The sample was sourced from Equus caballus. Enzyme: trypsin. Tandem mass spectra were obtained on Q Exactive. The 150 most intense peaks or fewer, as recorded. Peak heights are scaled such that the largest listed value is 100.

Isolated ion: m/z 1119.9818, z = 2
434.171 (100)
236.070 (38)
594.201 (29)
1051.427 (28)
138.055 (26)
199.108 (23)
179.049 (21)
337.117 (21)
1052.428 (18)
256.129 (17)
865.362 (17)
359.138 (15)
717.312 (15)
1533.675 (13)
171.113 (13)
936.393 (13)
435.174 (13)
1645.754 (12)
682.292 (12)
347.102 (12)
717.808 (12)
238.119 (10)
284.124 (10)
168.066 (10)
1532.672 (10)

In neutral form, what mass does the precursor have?
Take the m/z, subtract 1.00728, multiply what remains by 2, and you get 2237.949 Da.

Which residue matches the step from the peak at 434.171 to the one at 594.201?
Observed difference: 160.030. Matching residue: cysteine (C) with carbamidomethylation. Residue mass: 160.031.

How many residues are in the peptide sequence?
A total of 22 residues.

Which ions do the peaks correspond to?
179.049 = y1 +C[Carbamidomethyl]; 236.070 = y2 +G; 337.117 = y3 +T; 434.171 = y4 +P; 594.201 = y5 +C[Carbamidomethyl]; 284.124 = b3 +APD; 865.362 = b9; 936.393 = b10 +A; 1051.427 = b11 +D; 717.312 = b15(2+); 1532.672 = b16 +V; 1645.754 = b17 +L; 256.129 = a3; 171.113 = internal-LG; 199.108 = internal-PT; 359.138 = internal-C[Carbamidomethyl]PT; 435.174 = y4+i; 717.808 = b15(2+)+i; 1052.428 = b11+i; 1533.675 = b16+i

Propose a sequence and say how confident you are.
APDAGGC[Carbamidomethyl]VHADPDLGVLC[Carbamidomethyl]PTGC[Carbamidomethyl] (confidence 99%)

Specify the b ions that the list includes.
b3, b9, b10, b11, b15, b16 and b17.

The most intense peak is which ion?
The peak at m/z 434.171 comes from y4, that is, the last 4 residues (PTGC), charge 1+.

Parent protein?
Fibrinogen beta chain (FGB, F6PH38), residues 93 to 114.

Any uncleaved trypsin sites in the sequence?
Zero.